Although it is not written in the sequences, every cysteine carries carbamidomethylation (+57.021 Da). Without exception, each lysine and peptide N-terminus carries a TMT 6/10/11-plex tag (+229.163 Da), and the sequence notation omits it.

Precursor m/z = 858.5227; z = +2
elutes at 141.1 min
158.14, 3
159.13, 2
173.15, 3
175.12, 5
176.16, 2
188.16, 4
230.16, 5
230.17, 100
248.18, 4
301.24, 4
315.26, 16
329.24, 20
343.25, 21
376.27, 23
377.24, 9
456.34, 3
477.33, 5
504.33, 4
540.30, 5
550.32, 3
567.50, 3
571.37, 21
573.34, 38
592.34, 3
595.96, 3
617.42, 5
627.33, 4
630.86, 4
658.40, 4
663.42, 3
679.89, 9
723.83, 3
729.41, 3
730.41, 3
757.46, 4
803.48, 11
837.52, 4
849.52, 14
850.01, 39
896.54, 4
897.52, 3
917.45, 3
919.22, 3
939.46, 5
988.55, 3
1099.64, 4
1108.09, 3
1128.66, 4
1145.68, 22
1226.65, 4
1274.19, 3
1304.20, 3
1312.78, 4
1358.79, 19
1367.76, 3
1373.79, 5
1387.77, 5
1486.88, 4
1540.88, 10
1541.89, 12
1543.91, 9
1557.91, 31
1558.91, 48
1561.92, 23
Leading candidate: IIDSVRGELQK
Match probability: 99%
Mods: only the fixed ones
Precursor mass error: -2.3 ppm
Intensity explained: 53%
Protein's organism: Homo sapiens
Precursor neutral mass: 1715.031 Da
Residues whose order the peaks leave open: G7-E8
Assignments:
ion	m/z
intact tag	230.17
a1+	315.26
b1+	343.25
y1+	376.27
b2+	456.34
y2+	504.33
b8++	550.32
b3+	571.37
y8++	573.34
y3+	617.42
y9++	630.86
b4+	658.40
b5+	757.46
y5+	803.48
parent-H2O++	849.52
parent-NH3++	850.01
b6-NH3+	896.54
b8+	1099.64
y8-NH3+	1128.66
y8+	1145.68
y10+	1373.79

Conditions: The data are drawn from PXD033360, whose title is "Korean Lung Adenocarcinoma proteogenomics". The sample was taken from Homo sapiens. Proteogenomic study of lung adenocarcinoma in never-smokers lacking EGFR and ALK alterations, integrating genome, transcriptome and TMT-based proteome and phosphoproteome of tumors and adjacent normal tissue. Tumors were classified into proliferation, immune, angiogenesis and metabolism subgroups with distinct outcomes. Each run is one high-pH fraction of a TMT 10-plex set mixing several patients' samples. Sample details: material: lung tissue; clinical group: never-smoker lung adenocarcinoma without EGFR or ALK alteration; extract: tryptic peptides, high-pH reversed-phase fraction, global proteome; fraction: 8. The digesting enzyme was trypsin. The spectra come from Q Exactive, and fragmentation was by HCD.